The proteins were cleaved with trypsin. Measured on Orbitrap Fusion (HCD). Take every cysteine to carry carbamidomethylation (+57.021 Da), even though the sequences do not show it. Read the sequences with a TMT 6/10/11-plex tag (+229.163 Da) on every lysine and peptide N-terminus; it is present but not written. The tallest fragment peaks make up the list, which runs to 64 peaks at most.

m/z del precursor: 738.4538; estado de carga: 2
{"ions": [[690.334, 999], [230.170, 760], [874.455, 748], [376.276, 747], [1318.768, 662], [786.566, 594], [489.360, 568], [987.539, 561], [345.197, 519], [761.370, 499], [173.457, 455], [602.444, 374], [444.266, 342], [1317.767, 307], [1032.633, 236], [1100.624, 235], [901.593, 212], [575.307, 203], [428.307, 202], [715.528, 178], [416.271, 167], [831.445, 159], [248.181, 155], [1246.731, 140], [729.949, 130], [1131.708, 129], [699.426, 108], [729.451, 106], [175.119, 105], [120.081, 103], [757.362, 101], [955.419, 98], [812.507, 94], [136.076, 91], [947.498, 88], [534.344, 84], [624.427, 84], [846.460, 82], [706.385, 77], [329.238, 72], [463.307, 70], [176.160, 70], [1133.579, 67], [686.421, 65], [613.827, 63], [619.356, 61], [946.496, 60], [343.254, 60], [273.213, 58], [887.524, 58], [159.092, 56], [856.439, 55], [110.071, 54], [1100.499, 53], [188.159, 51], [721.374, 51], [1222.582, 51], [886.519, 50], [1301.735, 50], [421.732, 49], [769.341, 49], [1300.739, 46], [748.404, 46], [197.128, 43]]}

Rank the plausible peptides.
DVMDALILK - 90%

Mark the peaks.
y1+ +K 376.276, y2+ +L 489.360, y3+ +I 602.444, y4+ +L 715.528, y5+ +A 786.566, y6+ +D 901.593, y7+ +M 1032.633, y8+ +V 1131.708, b1+ +D 345.197, b2+ +V 444.266, b3+ +M 575.307, b4+ +D 690.334, b5+ +A 761.370, b6+ +L 874.455, b7+ +I 987.539, b8+ +L 1100.624, b6-H2O+ 856.439, a2+ 416.271, a6+ 846.460, p-H2O++ 729.451, whole tag 230.170, p-H2O++ isotope 729.949

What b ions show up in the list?
b1, b2, b3, b4, b5, b6, b7 and b8.

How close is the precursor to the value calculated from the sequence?
By calculation the m/z is 738.4490, which means an error of +6.5 ppm.